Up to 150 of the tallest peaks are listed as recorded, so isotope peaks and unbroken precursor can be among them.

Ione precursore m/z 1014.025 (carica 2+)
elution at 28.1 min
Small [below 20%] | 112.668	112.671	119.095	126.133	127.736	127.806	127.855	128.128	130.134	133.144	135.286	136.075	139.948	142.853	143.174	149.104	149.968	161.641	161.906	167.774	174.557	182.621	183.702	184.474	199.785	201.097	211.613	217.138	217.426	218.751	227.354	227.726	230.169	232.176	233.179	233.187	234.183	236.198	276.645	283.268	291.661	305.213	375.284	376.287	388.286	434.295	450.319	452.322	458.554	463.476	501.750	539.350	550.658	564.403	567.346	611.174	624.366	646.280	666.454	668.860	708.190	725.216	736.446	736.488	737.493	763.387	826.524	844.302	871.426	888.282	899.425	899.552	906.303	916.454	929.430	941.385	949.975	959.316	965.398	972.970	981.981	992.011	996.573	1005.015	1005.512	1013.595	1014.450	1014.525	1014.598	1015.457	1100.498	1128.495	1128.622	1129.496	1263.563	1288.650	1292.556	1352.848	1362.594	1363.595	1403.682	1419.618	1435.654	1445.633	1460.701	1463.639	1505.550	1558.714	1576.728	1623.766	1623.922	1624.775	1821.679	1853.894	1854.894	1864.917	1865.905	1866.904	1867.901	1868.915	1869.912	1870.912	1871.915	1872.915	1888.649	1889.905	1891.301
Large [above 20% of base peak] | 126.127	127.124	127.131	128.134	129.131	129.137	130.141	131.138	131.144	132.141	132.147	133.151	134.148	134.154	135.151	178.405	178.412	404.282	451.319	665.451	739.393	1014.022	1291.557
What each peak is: y1 +K(+304.21) 451.32, y2 +L 564.40, y3 +T 665.45, y4 +A 736.49, y5 +Y 899.55, y7 +DN 1128.62, y8 +C(+57.02) 1288.65, y9 +D 1403.68, y10 +G 1460.70, y11 +Y 1623.77, b1 +(+304.21)-V 404.28, b2 +Y 567.35, b3 +G 624.37, b4 +D 739.39, b5 +C(+57.02) 899.43, b7 +DN 1128.50, b8 +Y 1291.56, b9 +A 1362.59, b10 +T 1463.64, b11 +L 1576.73, y1-NH3 434.30, y6-NH3 996.57, b10-H2O 1445.63, b11-H2O 1558.71, a1 376.29, a2 539.35, a5 871.43, a7 1100.50, a8 1263.56, a10 1435.65, precursor-H2O 2+ 1005.02, precursor 2+ 1014.02, immonium Y 136.08, intact tag 305.21, reporter ion 126.13, reporter ion 126.13, reporter ion 127.12, reporter ion 127.13, reporter ion 128.13, reporter ion 128.13, reporter ion 129.13, reporter ion 129.14, reporter ion 130.13, reporter ion 130.14, reporter ion 131.14, reporter ion 131.14, reporter ion 132.14, reporter ion 132.15, reporter ion 133.14, reporter ion 133.15, reporter ion 134.15, reporter ion 134.15, reporter ion 135.15, y1 13C 452.32, y3 13C 666.45, y4 13C 737.49, precursor-H2O 2+ 13C 1005.51, precursor 2+ 13C 1014.53, b7 13C 1129.50, b8 13C 1292.56, b9 13C 1363.60, y11 13C 1624.78
Possible sequences:
#1 (+304.21)-VYGDC(+57.02)DNYATLK(+304.21), high, 99%
Monoisotopic mass: 2026.0327 Da; Explained intensity: 74%; Protein: U5 small nuclear ribonucleoprotein 40 kDa protein (SNRNP40, Q96DI7); Precursor neutral mass: 2026.035 Da; Termini: one end was not made by the enzyme; Order taken from the database: D6-N7

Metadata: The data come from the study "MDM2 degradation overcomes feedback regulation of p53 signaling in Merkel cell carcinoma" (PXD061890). Species: Homo sapiens. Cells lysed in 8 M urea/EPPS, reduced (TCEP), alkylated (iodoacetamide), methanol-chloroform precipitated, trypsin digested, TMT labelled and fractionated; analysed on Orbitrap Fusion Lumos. The protein sample was treated with trypsin for digestion. Acquired on Orbitrap Fusion Lumos with HCD.